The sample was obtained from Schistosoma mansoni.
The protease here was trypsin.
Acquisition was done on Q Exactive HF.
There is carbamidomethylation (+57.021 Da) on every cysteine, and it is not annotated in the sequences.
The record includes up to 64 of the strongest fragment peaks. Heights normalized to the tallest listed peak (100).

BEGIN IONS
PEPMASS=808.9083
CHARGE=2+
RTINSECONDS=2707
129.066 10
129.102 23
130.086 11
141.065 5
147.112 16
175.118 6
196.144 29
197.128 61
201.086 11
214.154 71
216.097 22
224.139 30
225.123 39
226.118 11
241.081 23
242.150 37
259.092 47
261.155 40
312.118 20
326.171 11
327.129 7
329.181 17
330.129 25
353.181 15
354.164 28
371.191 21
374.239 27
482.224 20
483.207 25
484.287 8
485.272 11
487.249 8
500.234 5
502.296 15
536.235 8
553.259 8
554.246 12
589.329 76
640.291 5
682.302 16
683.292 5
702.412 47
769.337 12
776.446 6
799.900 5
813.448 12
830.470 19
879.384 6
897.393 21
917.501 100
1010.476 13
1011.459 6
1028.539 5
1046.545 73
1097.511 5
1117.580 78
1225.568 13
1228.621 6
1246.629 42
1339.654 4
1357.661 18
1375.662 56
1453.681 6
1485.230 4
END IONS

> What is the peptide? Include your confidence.
QLEEAESQLSQLNK
Posterior probability: 99%

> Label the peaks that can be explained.
- y1, 147.11
- y2, 261.16
- y3, 374.24
- y4, 502.30
- y5, 589.33
- y6, 702.41
- y7, 830.47
- y8, 917.50
- y9, 1046.55
- y10, 1117.58
- y11, 1246.63
- y12, 1375.66
- b2, 242.15
- b3, 371.19
- b4, 500.23
- y1-H2O, 129.10
- y1-NH3, 130.09
- y4-H2O, 484.29
- y4-NH3, 485.27
- y7-NH3, 813.45
- y9-H2O, 1028.54
- y11-H2O, 1228.62
- y12-H2O, 1357.66
- b2-H2O, 224.14
- b2-NH3, 225.12
- b3-H2O, 353.18
- b3-NH3, 354.16
- b4-H2O, 482.22
- b4-NH3, 483.21
- b5-H2O, 553.26
- b5-NH3, 554.25
- b6-H2O, 682.30
- b6-NH3, 683.29
- b7-H2O, 769.34
- b8-H2O, 897.39
- b9-H2O, 1010.48
- b9-NH3, 1011.46
- b10-H2O, 1097.51
- b11-H2O, 1225.57
- b13-NH3, 1453.68
- a2, 214.15
- p-H2O²⁺, 799.90
- internal EA, 201.09
- internal SQ, 216.10
- internal EE-H2O, 241.08
- internal EE, 259.09
- internal EEA-H2O, 312.12
- internal SQL, 329.18
- internal EEA, 330.13

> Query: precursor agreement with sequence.
The m/z calculates to 808.9099, so the error is -2.0 ppm.

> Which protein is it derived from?
Paramyosin (A0A3Q0KIP4), residues 1276 to 1289 (shared; other genes: 3).

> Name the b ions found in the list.
b2, b3 and b4.